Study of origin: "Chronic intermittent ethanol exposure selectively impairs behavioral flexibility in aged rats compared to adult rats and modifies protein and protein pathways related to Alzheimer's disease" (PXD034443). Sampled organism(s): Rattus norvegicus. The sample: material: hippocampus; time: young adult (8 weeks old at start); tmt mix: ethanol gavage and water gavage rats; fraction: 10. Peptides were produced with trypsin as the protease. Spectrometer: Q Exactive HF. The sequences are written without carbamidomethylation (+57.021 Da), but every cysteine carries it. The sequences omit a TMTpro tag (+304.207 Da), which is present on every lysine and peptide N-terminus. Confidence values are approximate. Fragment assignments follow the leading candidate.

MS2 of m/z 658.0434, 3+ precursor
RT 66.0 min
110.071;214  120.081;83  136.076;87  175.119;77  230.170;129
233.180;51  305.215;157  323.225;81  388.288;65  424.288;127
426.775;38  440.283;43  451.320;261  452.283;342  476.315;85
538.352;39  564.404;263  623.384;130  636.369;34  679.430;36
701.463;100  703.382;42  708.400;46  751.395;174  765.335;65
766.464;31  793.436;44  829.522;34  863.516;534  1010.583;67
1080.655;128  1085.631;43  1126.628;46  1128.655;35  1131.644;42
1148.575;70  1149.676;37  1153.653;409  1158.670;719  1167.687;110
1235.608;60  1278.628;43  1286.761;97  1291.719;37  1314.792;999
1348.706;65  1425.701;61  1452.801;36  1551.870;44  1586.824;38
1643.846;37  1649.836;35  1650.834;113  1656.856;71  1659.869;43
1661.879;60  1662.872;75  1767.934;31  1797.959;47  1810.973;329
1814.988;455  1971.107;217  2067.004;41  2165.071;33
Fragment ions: 120.081 imm. F, 175.119 y_1, 305.215 intact tag, 793.436 y_6, 1148.575 y_9, 1235.608 y_10, 1452.801 b_7, 1551.870 b_8
Leading candidate: KSPEESWVVFR
Confidence in the match: 0.90
Not ruled out: none close
Modified residues: only the fixed ones; Molecular formula: C79[13C]14H144N18[15N]4O24; Calculated monoisotopic mass: 1971.1075 Da; Backbone bonds with an ion: 6 of 10; Measured neutral mass: 1971.108 Da; Order taken from the database: P3-E5, S6-W7, V9-F10